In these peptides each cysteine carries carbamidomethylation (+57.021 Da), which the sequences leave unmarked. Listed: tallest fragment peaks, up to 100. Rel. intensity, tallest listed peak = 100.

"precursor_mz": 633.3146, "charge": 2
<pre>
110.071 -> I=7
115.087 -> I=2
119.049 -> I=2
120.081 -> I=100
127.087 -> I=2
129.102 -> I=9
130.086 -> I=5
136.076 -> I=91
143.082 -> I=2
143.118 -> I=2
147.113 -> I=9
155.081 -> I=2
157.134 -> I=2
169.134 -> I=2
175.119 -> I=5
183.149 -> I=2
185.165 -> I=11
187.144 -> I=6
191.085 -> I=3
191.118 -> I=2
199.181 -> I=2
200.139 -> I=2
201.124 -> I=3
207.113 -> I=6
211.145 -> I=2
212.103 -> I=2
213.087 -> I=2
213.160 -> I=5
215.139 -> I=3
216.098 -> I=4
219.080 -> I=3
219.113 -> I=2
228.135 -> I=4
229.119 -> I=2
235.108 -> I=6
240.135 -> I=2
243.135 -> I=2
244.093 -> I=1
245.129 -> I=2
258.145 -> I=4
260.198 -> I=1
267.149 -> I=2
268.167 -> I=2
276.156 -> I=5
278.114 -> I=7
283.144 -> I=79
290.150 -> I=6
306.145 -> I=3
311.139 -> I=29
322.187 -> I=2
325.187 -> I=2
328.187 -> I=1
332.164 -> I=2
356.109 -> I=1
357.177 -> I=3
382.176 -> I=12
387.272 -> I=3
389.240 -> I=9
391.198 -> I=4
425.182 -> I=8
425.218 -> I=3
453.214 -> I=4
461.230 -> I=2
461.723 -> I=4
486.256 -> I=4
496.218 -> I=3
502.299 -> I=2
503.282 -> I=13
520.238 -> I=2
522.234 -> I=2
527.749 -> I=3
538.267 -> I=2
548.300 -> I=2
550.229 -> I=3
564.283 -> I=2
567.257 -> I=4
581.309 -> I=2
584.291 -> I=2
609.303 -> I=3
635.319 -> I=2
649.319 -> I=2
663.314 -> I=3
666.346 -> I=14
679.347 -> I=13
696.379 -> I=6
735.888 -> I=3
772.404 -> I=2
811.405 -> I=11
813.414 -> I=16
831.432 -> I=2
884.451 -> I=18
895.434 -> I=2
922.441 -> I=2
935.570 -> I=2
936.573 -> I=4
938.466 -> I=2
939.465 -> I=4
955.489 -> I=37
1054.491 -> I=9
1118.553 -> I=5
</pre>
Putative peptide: FYAAFYNLEK
Confidence: 0.99
Alternative assignments: none
Modified residues: none | Calculated mass: 1264.6128 Da | Explained intensity: 74% | Bond coverage: 9 of 9 | Source protein: ABC transporter substrate-binding protein (GQ588_01750, A0A857DDZ7) | Position in protein: 228-237 | Organism: Dehalobacter restrictus | Precursor neutral mass: 1264.615 Da | Residues whose order the peaks leave open: none
Fragment assignments: AA-CO internal = 115.09, F immonium = 120.08, y1-H2O+ = 129.10, y1-NH3+ = 130.09, Y immonium = 136.08, AA internal = 143.08, y1+ = 147.11, AF-CO internal = 191.12, NL-CO internal = 200.14, YA-CO internal = 207.11, LE-CO internal = 215.14, AF internal = 219.11, NL internal = 228.14, YA internal = 235.11, LE internal = 243.14, y2-H2O+ = 258.15, y2+ = 276.16, YN internal = 278.11, a2+ = 283.14, AAF internal = 290.15, YAA internal = 306.15, b2+ = 311.14, NLE internal = 357.18, b3+ = 382.18, y3+ = 389.24, YNL internal = 391.20, FYN internal = 425.18, a4+ = 425.22, b4+ = 453.21, y4-NH3+ = 486.26, AFYN internal = 496.22, y4+ = 503.28, YNLE internal = 520.24, FYNL internal = 538.27, y5-NH3+ = 649.32, y5+ = 666.35, y6+ = 813.41, y7+ = 884.45, y8-NH3+ = 938.47, y8+ = 955.49, y9+ = 1118.55

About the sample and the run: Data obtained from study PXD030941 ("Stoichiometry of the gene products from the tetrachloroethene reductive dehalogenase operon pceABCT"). Sample: Dehalobacter restrictus. Cleaved with trypsin. The instrument was Orbitrap Exploris 480, and the fragmentation method was HCD.